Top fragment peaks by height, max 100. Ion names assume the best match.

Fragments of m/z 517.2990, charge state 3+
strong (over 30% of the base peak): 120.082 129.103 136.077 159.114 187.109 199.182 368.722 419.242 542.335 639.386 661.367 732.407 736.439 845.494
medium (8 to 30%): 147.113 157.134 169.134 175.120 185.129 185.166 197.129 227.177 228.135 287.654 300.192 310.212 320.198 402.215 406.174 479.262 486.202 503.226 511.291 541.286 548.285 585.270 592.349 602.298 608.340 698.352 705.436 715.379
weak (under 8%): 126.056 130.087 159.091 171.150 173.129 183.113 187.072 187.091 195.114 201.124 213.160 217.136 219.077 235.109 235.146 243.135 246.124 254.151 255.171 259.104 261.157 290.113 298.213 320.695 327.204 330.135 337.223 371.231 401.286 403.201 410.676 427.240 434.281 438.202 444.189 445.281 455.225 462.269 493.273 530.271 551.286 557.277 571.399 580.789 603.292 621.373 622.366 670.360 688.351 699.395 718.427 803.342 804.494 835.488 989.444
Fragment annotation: 147.113 -> y1 +K | 445.281 -> y5 | 542.335 -> y6 +P | 639.386 -> y7 +P | 320.198 -> y7^2 | 736.439 -> y8 +P | 368.722 -> y8^2 | 235.109 -> b2 +FS | 406.174 -> b4 +GN | 503.226 -> b5 +P | 602.298 -> b6 +V | 715.379 -> b7 +L | 129.103 -> y1-H2O | 130.087 -> y1-NH3 | 201.124 -> y2-NH3 | 371.231 -> y4-NH3 | 622.366 -> y7-NH3 | 621.373 -> y13-NH3^2 | 486.202 -> b5-NH3 | 585.270 -> b6-NH3 | 698.352 -> b7-NH3 | 511.291 -> precursor-H2O^3 | 228.135 -> internal-GIG | 259.104 -> internal-SGN | 310.212 -> internal-PVL | 120.082 -> imm(F)
Best hit: FSGNPVLVPPPGIGAK
Confidence: 99%
Modified residues: none
Calculated monoisotopic mass: 1548.8664 Da
Precursor mass error: +5.6 ppm
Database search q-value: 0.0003
Neutral mass: 1548.875 Da

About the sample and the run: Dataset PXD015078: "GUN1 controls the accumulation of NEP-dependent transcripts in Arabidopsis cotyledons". The material is from Arabidopsis thaliana. The sample: strain: Col-0; genotype: wild type; material: seedlings (cotyledons); treatment: none (no lincomycin); time: 6 days after sowing; extract: soluble protein fraction. Enzymatic digestion was performed using trypsin. The mass spectrometer was Q Exactive.